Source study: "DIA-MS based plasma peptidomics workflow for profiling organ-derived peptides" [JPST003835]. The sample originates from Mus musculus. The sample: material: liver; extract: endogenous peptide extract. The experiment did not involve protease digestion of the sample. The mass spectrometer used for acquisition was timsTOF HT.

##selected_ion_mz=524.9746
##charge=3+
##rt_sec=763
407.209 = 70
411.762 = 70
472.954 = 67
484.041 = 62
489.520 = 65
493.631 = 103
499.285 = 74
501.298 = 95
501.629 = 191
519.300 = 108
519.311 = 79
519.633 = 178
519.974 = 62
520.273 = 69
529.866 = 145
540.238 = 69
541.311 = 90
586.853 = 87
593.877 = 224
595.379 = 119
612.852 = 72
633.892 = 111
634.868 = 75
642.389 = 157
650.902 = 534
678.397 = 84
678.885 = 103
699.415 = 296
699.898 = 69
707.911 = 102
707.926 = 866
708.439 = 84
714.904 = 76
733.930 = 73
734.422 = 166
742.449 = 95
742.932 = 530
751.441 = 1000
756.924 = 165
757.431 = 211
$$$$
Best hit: ASNNELVRTKTLVK 90%
Mods: none
Mass error: +1.6 ppm
Bond coverage: 4 of 13
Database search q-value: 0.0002
Source protein: Small ribosomal subunit protein eS8 (Rps8, P62242)
Position in protein: 85-98
Observed mass: 1571.902 Da
Residues the ladder does not order: E5-K14
Labelled peaks:
m/z 501.298: y13+++
m/z 519.300: parent-NH3+++
m/z 519.633: parent-NH3+++ M+1
m/z 593.877: y10++
m/z 642.389: y11-NH3++
m/z 650.902: y11++
m/z 699.415: y12-NH3++
m/z 707.926: y12++
m/z 742.932: y13-NH3++
m/z 751.441: y13++